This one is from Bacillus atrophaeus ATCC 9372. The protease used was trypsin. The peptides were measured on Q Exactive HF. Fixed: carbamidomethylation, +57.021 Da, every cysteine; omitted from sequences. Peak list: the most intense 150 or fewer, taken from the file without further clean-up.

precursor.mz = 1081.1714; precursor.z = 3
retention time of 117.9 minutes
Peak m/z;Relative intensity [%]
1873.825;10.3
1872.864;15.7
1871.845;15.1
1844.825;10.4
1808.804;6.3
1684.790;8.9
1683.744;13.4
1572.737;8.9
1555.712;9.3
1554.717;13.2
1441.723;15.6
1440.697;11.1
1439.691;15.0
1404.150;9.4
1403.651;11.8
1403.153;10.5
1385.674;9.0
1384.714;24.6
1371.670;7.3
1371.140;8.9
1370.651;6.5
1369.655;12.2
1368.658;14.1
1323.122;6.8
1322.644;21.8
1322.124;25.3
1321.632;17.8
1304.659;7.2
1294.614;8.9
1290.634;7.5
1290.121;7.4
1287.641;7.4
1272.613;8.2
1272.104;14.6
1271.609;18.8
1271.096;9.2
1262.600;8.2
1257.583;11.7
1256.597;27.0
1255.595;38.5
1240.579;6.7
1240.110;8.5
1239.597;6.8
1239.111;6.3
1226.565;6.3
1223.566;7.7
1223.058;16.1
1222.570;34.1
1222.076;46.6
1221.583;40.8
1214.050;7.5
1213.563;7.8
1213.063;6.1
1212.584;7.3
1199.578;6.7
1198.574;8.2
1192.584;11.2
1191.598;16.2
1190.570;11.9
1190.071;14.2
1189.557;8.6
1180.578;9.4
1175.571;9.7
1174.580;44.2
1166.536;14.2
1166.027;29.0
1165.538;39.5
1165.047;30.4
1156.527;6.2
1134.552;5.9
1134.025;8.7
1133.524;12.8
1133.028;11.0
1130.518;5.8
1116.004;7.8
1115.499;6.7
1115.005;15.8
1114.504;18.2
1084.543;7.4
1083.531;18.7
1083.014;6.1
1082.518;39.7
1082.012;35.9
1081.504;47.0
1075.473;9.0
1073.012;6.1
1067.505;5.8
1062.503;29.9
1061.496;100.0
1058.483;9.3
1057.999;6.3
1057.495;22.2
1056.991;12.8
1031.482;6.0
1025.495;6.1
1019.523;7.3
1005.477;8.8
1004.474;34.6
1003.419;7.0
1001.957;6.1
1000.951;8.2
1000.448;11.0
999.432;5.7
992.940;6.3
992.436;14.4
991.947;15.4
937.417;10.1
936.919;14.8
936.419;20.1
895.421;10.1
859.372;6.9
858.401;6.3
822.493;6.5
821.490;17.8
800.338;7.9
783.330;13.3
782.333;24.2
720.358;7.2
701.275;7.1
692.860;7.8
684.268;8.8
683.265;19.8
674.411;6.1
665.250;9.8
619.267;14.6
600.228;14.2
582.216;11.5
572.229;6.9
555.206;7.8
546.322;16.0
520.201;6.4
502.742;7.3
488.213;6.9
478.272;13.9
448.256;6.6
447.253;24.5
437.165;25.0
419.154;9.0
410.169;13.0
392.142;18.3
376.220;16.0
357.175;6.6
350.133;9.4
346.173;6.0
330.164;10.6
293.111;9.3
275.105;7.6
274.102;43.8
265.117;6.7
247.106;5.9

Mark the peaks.
y4 (376.220) | y5 +A (447.253) | y6 +V (546.322) | y7 +K (674.411) | y8 +F (821.490) | y11 +DM(+15.99)D (1198.574) | y12 +G (1255.595) | y13 +L (1368.658) | y14 +A (1439.691) | y14²⁺ (720.358) | y15 +D (1554.717) | y18 +GME (1871.845) | y18²⁺ (936.419) | y19²⁺ +Q (1000.448) | y20²⁺ +I (1056.991) | y21²⁺ +D (1114.504) | y22²⁺ +T (1165.047) | y23²⁺ +L (1221.583) | y24²⁺ +V (1271.096) | y25²⁺ +T (1321.632) | y26²⁺ +Y (1403.153) | b3 +SGE (274.102) | b4 +Y (437.165) | b5 +Y (600.228) | b6 +T (701.275) | b7 +V (800.338) | b17 (1873.825) | y11-H2O (1180.578) | y12-CH4SO (1191.598) | y19-NH3²⁺ (991.947) | y22-CH4SO²⁺ (1133.028) | y22-NH3²⁺ (1156.527) | y23-H2O²⁺ (1212.584) | y23-NH3²⁺ (1213.063) | y24-CH4SO²⁺ (1239.111) | y24-NH3²⁺ (1262.600) | b4-H2O (419.154) | b5-H2O (582.216) | b6-H2O (683.265) | b7-H2O (782.333) | b8-H2O (895.421) | a5 (572.229) | parent-NH3³⁺ (1075.473) | int(YT-H2O) (247.106) | int(YT) (265.117) | int(EY) (293.111) | int(LTD) (330.164) | int(GEY) (350.133) | int(DIQ) (357.175) | b3 iso1 (275.105) | y5 iso1 (448.256) | b6-H2O iso1 (684.268) | b7-H2O iso1 (783.330) | y8 iso1 (822.493) | y18²⁺ iso1 (936.919) | y18²⁺ iso2 (937.417) | y19²⁺ iso1 (1000.951) | y20²⁺ iso1 (1057.495) | y20²⁺ iso2 (1057.999) | y21²⁺ iso1 (1115.005) | y21²⁺ iso2 (1115.499) | y21²⁺ iso3 (1116.004) | y22-CH4SO²⁺ iso1 (1133.524) | y22-CH4SO²⁺ iso2 (1134.025) | y11 iso1 (1199.578) | y23-NH3²⁺ iso1 (1213.563) | y23²⁺ iso1 (1222.076) | y23²⁺ iso2 (1222.570) | y12 iso1 (1256.597) | y25²⁺ iso1 (1322.124) | y13 iso1 (1369.655) | y13 iso2 (1370.651) | y26²⁺ iso1 (1403.651) | y26²⁺ iso2 (1404.150) | y14 iso1 (1440.697) | y15 iso1 (1555.712) | y18 iso1 (1872.864)

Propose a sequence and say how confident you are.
{"SGEYYTVLTDIQGMEDALGDM(+15.99)DFKVAGTAK": "confident"}

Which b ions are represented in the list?
b3, b4, b5, b6, b7 and b17.